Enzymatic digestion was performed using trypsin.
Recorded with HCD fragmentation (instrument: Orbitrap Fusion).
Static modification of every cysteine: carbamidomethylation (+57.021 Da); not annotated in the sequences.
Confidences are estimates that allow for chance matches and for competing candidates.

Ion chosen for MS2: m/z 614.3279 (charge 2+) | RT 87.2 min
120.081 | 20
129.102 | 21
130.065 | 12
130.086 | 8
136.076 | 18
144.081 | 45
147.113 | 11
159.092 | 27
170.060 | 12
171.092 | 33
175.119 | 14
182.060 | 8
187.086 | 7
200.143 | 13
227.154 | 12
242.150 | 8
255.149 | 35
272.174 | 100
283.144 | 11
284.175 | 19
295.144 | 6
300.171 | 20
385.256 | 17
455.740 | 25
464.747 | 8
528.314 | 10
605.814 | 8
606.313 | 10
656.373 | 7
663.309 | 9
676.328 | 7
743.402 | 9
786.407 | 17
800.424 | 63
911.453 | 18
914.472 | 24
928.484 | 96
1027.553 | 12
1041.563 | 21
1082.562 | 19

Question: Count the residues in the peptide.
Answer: The peptide is 10 residues long.

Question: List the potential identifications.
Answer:
- WLQGSQE(+14.02)LPR	90%

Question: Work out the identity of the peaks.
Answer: 175.119 (y1 +R), 272.174 (y2 +P), 385.256 (y3 +L), 528.314 (y4 +E(+14.02)), 656.373 (y5 +Q), 743.402 (y6 +S), 800.424 (y7 +G), 928.484 (y8 +Q), 464.747 (y8^2), 1041.563 (y9 +L), 300.171 (b2 +WL), 255.149 (y2-NH3), 911.453 (y8-NH3), 455.740 (y8-H2O^2), 605.814 (p-NH3^2), 242.150 (int LQ), 159.092 (imm. W), 606.313 (p-NH3^2 isotope)

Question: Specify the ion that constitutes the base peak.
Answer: m/z 272.174, ion y2, the last 2 residues (PR), charge 1+.

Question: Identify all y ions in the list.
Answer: y1, y2, y3, y4, y5, y6, y7, y8 and y9.

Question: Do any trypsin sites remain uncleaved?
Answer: Zero.